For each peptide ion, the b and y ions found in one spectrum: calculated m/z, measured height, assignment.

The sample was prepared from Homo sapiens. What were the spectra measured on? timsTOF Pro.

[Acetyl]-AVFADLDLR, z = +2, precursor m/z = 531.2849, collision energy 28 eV
x=288.203 h=78 label=y2
x=516.314 h=72 label=y4
x=631.341 h=20 label=y5
x=702.378 h=44 label=y6
x=849.446 h=100 label=y7
x=948.515 h=37 label=y8

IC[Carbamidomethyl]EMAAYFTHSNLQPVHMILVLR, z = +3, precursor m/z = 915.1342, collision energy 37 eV
x=274.122 h=79 label=b2
x=403.165 h=42 label=b3
x=534.205 h=100 label=b4
x=605.242 h=56 label=b5
x=613.440 h=48 label=y5
x=676.279 h=64 label=b6
x=828.972 h=63 label=y14^2
x=833.871 h=62 label=b14^2
x=953.030 h=45 label=y16^2
x=1065.982 h=86 label=b18^2
x=1070.080 h=6 label=y18^2
x=1077.660 h=50 label=y9
x=1105.599 h=6 label=y19^2

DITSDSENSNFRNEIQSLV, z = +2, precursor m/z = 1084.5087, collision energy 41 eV
x=318.202 h=82 label=y3
x=446.261 h=61 label=y4
x=532.225 h=100 label=b5
x=559.345 h=91 label=y5
x=688.388 h=72 label=y6
x=748.300 h=84 label=b7
x=802.430 h=84 label=y7
x=862.342 h=9 label=b8
x=958.532 h=77 label=y8
x=1063.417 h=23 label=b10
x=1105.600 h=81 label=y9
x=1210.486 h=87 label=b11
x=1366.587 h=98 label=b12
x=1420.718 h=89 label=y12